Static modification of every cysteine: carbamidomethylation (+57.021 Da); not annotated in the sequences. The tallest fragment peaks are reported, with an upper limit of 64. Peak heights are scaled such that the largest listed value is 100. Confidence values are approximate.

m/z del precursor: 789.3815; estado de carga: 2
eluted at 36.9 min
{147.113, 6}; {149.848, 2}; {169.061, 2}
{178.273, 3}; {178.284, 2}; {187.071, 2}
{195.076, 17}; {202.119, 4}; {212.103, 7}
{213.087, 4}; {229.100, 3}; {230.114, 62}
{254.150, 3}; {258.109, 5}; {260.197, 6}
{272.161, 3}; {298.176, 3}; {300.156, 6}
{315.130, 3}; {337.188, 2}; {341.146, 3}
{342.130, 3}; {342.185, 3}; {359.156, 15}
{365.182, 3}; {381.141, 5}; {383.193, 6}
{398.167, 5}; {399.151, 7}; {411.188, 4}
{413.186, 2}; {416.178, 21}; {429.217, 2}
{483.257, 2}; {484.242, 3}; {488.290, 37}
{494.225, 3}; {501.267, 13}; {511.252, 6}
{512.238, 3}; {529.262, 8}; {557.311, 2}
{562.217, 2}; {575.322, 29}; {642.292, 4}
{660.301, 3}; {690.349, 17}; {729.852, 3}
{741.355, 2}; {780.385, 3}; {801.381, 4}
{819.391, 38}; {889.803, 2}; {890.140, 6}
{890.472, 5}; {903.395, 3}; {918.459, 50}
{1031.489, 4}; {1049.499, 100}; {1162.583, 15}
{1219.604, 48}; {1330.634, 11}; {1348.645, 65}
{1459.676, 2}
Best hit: TQEGIMVEDSPMLK
Confidence: almost certain, 99%
Monoisotopic mass: 1576.7477 Da
Error: +0.5 ppm
Explained intensity: 88%
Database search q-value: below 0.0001
Protein: Rho GTPase-activating protein SYDE2 (SYDE2, Q5VT97)
Location: 463-476
Annotation:
147.113	y1
169.061	int. EG-H2O
187.071	int. EG
202.119	a2
212.103	b2-H2O
213.087	b2-NH3
229.100	int. PM
230.114	b2
258.109	int. QE
260.197	y2
300.156	int. EGI
315.130	int. QEG
341.146	b3-H2O
342.130	b3-NH3
342.185	int. PML
359.156	b3
398.167	b4-H2O
399.151	b4-NH3
416.178	b4
429.217	int. SPML
488.290	y4
501.267	a5
511.252	b5-H2O
512.238	b5-NH3
529.262	b5
557.311	y5-H2O
575.322	y5
642.292	b6-H2O
660.301	b6
690.349	y6
729.852	y13-H2O++
741.355	b7-H2O
801.381	y7-H2O
819.391	y7
918.459	y8
1031.489	y9-H2O
1049.499	y9
1162.583	y10
1219.604	y11
1330.634	y12-H2O
1348.645	y12
1459.676	y13-NH3

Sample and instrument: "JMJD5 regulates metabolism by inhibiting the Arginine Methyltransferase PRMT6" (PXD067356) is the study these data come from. Species listed for the study: Homo sapiens and Mus musculus. Experimental condition: genotype: JMJD5 wild type. The digestion used trypsin. Spectra were recorded on Orbitrap Fusion Lumos using HCD fragmentation.